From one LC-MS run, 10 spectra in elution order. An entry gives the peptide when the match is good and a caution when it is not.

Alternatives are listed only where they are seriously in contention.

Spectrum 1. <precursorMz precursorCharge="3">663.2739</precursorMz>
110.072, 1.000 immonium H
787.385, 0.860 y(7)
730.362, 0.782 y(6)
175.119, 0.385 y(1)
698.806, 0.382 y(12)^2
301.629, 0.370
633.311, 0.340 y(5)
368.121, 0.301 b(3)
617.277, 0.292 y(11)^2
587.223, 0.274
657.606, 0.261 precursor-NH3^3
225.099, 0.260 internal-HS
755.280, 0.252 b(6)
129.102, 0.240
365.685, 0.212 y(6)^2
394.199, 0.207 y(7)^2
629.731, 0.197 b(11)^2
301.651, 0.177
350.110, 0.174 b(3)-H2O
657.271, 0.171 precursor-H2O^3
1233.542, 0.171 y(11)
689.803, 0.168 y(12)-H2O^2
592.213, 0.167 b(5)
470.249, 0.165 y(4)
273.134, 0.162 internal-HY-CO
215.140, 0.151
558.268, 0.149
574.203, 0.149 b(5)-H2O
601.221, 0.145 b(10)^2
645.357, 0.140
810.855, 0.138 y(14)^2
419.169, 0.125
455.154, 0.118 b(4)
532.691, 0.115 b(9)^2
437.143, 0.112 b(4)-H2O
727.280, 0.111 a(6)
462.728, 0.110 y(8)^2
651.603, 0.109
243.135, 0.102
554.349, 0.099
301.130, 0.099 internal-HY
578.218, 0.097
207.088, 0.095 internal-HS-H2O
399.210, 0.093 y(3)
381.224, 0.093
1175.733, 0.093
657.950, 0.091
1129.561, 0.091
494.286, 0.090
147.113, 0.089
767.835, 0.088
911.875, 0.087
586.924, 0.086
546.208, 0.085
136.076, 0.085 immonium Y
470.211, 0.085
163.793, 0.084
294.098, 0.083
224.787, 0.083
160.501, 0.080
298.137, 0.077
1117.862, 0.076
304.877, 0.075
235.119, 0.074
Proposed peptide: DDHSHYPD[Dehydrated]DHGPYASHR (confidence 45%); alternatively DDHSHYPDD[Dehydrated]HGPYASHR (confidence 45%)

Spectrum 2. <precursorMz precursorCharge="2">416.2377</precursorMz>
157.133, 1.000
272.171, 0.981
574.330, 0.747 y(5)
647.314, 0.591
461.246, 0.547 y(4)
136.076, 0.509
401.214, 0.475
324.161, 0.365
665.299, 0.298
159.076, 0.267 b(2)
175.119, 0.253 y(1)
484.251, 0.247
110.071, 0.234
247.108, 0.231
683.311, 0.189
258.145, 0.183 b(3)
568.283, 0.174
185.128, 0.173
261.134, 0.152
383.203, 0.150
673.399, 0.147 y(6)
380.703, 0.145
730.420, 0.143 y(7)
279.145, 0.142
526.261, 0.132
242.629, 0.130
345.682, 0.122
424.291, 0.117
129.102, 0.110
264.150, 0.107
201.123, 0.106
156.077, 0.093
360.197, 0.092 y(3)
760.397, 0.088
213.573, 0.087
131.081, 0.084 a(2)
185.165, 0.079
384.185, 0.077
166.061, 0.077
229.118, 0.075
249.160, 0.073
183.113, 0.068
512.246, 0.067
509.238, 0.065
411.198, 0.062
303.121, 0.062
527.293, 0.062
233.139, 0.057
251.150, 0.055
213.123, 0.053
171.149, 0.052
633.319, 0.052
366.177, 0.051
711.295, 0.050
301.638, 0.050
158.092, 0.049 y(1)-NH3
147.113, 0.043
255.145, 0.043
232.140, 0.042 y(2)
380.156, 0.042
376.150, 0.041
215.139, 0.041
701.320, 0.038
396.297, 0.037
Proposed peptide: TGVITQGR (confidence 99%)
Modified residues: none
Theoretical neutral mass: 830.4610 Da
Explained intensity: 23%
Residues whose order the peaks leave open: none

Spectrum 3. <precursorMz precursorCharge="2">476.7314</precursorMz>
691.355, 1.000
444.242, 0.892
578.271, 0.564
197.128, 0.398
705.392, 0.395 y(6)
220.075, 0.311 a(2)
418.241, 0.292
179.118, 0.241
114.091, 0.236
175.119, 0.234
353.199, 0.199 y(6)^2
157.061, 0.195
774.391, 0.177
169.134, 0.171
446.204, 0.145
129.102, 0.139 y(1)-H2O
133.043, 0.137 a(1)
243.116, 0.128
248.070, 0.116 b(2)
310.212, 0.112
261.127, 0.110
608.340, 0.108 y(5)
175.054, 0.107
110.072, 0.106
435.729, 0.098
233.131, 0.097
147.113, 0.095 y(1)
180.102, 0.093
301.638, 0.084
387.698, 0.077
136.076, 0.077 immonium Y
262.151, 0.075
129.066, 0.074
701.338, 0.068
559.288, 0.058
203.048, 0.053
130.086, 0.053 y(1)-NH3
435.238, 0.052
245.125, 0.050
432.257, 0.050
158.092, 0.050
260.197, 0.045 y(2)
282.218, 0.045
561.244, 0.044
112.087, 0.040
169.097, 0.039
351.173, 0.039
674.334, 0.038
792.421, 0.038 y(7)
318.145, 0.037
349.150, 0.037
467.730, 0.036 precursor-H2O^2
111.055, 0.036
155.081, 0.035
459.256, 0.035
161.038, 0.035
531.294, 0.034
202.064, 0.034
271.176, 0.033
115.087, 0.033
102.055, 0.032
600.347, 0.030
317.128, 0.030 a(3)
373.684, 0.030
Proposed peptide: C[Carbamidomethyl]SPGYQLK (confidence 98%)
Modified residues: carbamidomethylation on C1
Theoretical neutral mass: 951.4484 Da
Explained intensity: 21%
Residues whose order the peaks leave open: G4-Q6

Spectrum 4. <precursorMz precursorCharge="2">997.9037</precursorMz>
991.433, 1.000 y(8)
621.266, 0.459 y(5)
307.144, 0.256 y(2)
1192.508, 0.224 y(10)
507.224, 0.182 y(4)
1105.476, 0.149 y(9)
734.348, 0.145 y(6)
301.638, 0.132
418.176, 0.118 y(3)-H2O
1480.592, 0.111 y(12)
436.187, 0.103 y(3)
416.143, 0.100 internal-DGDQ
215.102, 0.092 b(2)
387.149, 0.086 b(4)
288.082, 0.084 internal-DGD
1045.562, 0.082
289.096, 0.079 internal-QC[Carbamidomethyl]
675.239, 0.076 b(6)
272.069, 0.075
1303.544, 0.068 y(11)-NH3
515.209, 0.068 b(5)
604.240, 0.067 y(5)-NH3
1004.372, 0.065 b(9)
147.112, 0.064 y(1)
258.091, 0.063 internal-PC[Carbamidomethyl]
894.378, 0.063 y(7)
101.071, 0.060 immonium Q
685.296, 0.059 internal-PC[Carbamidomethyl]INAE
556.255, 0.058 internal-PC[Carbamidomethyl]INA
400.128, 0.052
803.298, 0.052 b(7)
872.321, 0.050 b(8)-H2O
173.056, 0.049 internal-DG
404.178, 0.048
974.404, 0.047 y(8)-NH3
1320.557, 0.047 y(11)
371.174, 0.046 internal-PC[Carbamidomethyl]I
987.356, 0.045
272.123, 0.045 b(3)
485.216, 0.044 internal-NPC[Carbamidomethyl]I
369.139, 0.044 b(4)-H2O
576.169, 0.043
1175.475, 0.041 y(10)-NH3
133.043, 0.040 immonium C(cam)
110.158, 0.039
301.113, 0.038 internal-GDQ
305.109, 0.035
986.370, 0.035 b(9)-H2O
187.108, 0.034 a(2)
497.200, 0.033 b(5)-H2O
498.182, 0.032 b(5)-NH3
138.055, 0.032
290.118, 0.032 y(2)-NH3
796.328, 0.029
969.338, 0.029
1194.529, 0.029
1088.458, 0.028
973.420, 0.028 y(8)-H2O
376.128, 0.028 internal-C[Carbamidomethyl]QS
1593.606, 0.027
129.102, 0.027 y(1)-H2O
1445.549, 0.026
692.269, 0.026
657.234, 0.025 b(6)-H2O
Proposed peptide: VDGDQC[Carbamidomethyl]QSNPC[Carbamidomethyl]INAEC[Carbamidomethyl]K (confidence 99%)
Modified residues: carbamidomethylation on C6, carbamidomethylation on C11 and carbamidomethylation on C16
Theoretical neutral mass: 1993.7928 Da
Explained intensity: 86%
Residues whose order the peaks leave open: V1-D2

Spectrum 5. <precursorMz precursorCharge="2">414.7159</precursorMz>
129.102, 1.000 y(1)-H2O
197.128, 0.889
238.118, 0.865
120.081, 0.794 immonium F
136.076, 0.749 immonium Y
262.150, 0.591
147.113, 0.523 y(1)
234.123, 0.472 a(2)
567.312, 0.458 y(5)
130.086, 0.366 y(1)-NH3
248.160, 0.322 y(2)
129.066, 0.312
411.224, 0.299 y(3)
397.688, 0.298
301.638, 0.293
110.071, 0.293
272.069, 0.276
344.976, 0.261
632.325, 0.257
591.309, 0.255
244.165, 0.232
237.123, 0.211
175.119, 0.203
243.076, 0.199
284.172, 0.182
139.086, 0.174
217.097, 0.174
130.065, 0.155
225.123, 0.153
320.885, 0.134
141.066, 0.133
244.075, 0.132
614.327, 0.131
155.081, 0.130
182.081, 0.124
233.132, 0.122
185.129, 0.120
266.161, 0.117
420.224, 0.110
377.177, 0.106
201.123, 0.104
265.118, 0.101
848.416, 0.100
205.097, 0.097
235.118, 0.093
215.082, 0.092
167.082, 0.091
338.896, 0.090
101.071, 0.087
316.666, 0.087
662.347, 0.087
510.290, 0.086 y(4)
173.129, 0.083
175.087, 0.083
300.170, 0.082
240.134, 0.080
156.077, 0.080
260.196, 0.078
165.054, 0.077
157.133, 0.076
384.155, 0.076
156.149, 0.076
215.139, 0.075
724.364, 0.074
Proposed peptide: NFGVYTK (confidence 99%)
Modified residues: none
Theoretical neutral mass: 827.4178 Da
Explained intensity: 35%
Residues whose order the peaks leave open: N1-F2

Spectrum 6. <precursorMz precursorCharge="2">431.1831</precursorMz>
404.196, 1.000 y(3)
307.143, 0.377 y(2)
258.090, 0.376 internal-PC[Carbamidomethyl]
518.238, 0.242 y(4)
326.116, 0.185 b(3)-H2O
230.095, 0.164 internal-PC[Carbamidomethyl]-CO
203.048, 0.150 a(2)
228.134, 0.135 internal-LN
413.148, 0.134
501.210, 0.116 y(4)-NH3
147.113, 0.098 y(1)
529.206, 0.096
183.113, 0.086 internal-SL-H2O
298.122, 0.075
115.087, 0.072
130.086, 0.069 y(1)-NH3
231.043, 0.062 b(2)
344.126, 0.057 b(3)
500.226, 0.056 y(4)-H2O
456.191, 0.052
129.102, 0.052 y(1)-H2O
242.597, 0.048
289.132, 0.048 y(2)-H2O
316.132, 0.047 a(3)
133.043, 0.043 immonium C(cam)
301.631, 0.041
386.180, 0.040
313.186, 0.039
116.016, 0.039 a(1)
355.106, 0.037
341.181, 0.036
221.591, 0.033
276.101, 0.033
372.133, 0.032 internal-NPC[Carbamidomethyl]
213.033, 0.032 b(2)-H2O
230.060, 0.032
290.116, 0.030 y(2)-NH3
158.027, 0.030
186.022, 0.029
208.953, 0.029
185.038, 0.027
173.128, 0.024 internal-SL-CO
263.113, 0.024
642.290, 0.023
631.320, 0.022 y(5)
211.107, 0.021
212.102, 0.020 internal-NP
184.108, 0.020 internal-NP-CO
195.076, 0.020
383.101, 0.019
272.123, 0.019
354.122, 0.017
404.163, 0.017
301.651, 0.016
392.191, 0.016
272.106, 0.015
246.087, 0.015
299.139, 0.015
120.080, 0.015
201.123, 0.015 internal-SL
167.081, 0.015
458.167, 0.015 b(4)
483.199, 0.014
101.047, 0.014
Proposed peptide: C[Pyro-carbamidomethyl]SLNPC[Carbamidomethyl]K (confidence 75%)

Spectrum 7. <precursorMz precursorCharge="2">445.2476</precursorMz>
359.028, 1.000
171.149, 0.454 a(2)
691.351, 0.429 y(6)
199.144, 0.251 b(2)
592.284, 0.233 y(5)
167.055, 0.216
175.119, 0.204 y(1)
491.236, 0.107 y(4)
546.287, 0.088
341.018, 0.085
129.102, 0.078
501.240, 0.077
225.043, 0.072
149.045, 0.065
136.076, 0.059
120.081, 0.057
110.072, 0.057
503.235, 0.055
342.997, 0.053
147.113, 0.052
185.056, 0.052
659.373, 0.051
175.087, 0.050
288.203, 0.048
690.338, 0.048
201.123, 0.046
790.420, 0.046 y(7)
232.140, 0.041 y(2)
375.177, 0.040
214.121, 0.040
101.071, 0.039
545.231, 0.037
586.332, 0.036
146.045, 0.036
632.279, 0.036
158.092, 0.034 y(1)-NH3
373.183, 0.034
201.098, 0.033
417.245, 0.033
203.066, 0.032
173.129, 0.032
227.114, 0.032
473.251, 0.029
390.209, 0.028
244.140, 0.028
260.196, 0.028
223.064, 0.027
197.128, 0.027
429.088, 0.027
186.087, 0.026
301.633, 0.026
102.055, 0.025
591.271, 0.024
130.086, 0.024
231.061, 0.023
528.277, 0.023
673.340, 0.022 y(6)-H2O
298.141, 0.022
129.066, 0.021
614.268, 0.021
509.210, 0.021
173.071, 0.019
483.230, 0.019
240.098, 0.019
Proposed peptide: VVVTGW[Oxidation]GR (confidence 75%)

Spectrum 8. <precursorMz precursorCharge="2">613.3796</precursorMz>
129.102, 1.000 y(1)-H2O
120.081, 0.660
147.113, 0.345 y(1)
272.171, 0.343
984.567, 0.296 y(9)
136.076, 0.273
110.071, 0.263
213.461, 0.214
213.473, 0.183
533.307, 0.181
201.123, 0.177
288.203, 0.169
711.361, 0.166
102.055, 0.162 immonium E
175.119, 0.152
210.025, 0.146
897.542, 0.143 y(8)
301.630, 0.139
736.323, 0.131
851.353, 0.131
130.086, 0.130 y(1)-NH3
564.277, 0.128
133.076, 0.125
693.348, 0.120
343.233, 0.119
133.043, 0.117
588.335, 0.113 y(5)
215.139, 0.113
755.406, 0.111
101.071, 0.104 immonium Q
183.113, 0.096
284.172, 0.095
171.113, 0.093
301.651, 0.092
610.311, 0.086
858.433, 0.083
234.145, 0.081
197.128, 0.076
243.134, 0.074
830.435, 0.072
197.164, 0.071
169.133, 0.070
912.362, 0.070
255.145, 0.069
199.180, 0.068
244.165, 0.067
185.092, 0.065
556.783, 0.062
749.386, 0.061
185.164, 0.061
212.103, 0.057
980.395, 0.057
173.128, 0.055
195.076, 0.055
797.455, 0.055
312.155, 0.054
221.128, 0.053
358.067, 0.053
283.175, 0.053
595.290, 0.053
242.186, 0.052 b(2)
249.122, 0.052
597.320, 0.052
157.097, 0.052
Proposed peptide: KISPLVAELQK (confidence 75%)

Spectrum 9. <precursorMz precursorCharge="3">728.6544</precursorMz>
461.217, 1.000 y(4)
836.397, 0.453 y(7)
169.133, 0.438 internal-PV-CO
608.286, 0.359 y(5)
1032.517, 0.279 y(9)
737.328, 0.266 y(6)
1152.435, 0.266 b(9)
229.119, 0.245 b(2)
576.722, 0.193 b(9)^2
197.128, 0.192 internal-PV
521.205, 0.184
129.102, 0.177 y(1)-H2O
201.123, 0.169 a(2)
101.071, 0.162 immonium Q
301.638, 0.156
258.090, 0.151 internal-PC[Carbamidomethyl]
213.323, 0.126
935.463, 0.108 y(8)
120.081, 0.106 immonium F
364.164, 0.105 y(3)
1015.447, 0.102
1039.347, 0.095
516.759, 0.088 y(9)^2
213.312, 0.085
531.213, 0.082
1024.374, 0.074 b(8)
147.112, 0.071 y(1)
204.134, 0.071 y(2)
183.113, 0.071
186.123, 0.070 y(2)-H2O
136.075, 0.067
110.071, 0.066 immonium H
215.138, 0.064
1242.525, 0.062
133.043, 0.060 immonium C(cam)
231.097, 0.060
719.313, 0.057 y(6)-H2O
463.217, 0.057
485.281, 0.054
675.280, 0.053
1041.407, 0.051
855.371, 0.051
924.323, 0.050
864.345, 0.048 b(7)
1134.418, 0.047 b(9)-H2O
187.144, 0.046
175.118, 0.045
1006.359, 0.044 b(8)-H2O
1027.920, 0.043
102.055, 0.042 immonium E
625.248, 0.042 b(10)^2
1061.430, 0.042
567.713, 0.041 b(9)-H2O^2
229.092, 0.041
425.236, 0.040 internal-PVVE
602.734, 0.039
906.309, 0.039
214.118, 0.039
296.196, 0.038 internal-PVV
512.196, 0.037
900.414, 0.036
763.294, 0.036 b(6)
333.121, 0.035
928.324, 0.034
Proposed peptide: LDEDH[Oxidation]HTC[Carbamidomethyl]QPVVEFPC[Carbamidomethyl]GK (confidence 35%); alternatively LDEDHH[Oxidation]TC[Carbamidomethyl]QPVVEFPC[Carbamidomethyl]GK (confidence 35%)

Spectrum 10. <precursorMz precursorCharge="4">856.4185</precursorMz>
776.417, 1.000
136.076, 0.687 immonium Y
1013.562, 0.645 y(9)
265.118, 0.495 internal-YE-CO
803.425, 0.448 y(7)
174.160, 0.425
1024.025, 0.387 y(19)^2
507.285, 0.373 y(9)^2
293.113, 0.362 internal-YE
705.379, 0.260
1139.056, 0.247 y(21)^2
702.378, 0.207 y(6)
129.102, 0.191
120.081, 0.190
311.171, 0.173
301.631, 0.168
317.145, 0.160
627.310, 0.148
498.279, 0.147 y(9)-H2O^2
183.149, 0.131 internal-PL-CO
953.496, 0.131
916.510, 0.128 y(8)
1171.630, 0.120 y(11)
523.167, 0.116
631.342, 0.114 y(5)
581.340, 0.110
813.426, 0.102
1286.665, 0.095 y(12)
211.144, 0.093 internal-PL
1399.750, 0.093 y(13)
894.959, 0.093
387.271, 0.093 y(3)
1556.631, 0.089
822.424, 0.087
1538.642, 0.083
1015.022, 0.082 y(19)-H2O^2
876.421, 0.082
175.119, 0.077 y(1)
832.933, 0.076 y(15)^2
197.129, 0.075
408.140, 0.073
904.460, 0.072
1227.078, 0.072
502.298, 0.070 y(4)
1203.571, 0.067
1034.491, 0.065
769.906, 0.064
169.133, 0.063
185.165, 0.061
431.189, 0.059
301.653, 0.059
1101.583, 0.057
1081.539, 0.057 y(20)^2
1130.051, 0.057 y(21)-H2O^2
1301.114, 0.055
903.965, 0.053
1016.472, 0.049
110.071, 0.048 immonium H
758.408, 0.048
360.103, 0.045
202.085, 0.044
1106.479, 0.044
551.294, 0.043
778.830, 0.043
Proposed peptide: SM[Oxidation]LDYKYEVDDPDGLHQLDGTPLTAEDIVR isolated at M+1 (confidence 90%)
Modified residues: oxidation on M2
Theoretical neutral mass: 3420.6031 Da
Explained intensity: 53%
Protein match: Secretogranin-3 (scg3.S, A0A1L8GSZ6)
Residues whose order the peaks leave open: S1-V9, P12-L15, H16-Q17, G20-T21, I28-V29

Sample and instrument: The sample analysed here came from Xenopus laevis. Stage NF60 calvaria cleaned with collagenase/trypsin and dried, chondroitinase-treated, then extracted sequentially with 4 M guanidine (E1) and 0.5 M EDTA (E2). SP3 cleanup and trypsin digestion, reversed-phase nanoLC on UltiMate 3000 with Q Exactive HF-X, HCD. The sample: material: calvaria bone (frontoparietal); time: stage NF60 (metamorphic tadpole). Protease for the digest: trypsin. Peptides were fragmented with HCD and the spectra were recorded on Q Exactive HF-X.